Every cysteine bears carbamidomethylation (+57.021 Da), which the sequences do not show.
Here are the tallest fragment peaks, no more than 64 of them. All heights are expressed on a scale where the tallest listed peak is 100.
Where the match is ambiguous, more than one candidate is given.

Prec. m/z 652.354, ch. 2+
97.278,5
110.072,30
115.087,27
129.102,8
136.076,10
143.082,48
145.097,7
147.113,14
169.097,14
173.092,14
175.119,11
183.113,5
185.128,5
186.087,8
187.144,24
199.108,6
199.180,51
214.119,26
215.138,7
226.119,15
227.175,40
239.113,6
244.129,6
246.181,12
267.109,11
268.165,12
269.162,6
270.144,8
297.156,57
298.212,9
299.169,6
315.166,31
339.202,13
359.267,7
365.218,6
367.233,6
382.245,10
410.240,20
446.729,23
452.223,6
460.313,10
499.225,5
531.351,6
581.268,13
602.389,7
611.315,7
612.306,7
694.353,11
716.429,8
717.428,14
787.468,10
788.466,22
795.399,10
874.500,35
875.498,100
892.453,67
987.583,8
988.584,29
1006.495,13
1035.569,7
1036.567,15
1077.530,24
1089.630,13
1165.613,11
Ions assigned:
y1+	175.119
y3+	452.223
y4+	581.268
y5+	694.353
y6+	795.399
y7+	892.453
y7++	446.729
y8+	1006.495
y9+	1077.530
b2+	227.175
b3+	298.212
a2+	199.180
internal LAN	299.169
Y immonium	136.076
Proposed sequence: LLANPTIENYR
Match confidence: 99%
Modified residues: none
Molecular formula: C58H94N16O18
Observed mass: 1302.693 Da
Probable co-eluting peptide: AAATISANAATIVK, charge 2, m/z 651.37; its peaks: b2+ 143.082, y1+ 147.113, b3+ 214.119, y2+ 246.181, b4+ 315.166, y3+ 359.267, y4+ 460.313, y5+ 531.351, y6+ 602.389, y7+ 716.429, y8+ 787.468, y9+ 874.500, y10+ 987.583

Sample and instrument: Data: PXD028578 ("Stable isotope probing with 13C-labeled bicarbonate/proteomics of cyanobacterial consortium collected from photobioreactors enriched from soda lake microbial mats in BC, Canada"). Species sampled: Phormidium sp. OSCR. The sample: material: cell pellet; treatment: 13C-bicarbonate (2% 13C); setting: stirred photobioreactor, 16:8 h light:dark. Digestion protease: trypsin. Instrument used: Q Exactive. Fragmentation used: HCD.